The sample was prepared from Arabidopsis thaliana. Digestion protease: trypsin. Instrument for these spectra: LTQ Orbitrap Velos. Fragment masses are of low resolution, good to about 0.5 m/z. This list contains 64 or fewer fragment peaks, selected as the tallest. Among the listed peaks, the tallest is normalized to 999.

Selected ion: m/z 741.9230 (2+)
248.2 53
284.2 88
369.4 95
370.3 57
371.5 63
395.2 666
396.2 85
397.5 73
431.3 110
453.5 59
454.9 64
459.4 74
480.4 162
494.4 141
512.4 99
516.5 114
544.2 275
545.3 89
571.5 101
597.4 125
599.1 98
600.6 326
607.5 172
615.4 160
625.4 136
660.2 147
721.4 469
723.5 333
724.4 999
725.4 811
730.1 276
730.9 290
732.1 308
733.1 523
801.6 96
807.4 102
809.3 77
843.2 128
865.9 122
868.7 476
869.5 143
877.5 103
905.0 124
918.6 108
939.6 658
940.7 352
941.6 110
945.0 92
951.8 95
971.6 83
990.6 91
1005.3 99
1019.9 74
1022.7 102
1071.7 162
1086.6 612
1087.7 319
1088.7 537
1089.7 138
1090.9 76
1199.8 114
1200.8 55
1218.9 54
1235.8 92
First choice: LGLLM[Oxidation]AFNLVFTK, probability 0.99
Modified residues: oxidation on M5
Theoretical neutral mass: 1481.8316 Da
Mass error: -0.1 ppm
Matched intensity: 53%
Bonds covered: 9 of 12
Measured neutral mass: 1481.831 Da
Fragment ions: 248.2 (y2); 395.2 (y3); 494.4 (y4); 607.5 (y5); 721.4 (y6); 868.7 (y7); 939.6 (y8); 1086.6 (y9); 1199.8 (y10); 600.6 (y10(2+)); 284.2 (b3); 397.5 (b4); 615.4 (b6); 1088.7 (b10); 1235.8 (b11); 597.4 (b6-H2O); 971.6 (b9-H2O); 1071.7 (b10-NH3); 1218.9 (b11-NH3); 369.4 (a4); 516.5 (a5); 733.1 (prec-H2O(2+)); 396.2 (y3 iso1); 869.5 (y7 iso1); 940.7 (y8 iso1); 1087.7 (y9 iso1); 1089.7 (b10 iso1); 1200.8 (y10 iso1)